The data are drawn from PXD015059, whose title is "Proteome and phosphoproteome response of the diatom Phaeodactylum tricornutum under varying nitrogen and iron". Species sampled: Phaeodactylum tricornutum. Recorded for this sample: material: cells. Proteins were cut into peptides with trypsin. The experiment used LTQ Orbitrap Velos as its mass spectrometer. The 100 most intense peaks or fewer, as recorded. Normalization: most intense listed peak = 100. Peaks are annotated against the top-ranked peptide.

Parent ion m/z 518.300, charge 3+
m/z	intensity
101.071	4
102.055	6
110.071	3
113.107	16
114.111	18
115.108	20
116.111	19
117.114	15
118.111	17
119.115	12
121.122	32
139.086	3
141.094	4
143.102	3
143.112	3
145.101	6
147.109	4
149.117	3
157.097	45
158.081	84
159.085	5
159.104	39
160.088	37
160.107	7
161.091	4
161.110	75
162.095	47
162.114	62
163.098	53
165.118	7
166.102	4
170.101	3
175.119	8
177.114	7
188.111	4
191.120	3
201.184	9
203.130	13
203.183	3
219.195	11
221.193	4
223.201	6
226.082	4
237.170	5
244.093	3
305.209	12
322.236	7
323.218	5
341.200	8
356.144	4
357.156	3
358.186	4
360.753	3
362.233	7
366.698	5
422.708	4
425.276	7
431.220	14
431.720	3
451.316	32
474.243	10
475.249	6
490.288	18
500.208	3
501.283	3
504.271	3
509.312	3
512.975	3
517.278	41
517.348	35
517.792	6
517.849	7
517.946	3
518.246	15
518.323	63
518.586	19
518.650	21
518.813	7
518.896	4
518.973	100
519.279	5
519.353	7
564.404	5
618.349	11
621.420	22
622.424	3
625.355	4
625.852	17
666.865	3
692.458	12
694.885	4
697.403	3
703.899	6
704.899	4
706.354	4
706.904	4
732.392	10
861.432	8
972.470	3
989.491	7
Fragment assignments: y1 (451.316) | y2 (564.404) | y3 (621.420) | y4 (692.458) | b1 (362.233) | b2 (490.288) | b3 (618.349) | b4 (732.392) | b5 (861.432) | b7 (989.491) | b7-NH3 (972.470) | imm Q (101.071) | imm E (102.055) | tag ion (305.209) | reporter (113.107) | reporter (114.111) | reporter (115.108) | reporter (116.111) | reporter (117.114) | reporter (118.111) | reporter (119.115) | reporter (121.122) | y3 isotope (622.424)
Proposed sequence: [iTRAQ8plex]-GQQNEAGLK[iTRAQ8plex] 0.99
Molecular formula: C52[13C]14H113N19[15N]2O21
Monoisotopic mass: 1551.8830 Da
Cleavages seen: 8 of 8
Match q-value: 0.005
Protein match: UDP-glucose 6-dehydrogenase (PTTT1_LOCUS43523, A0A8J9SGH1)
Position in protein: 152-160
Taxon: Phaeodactylum tricornutum
Order taken from the database: none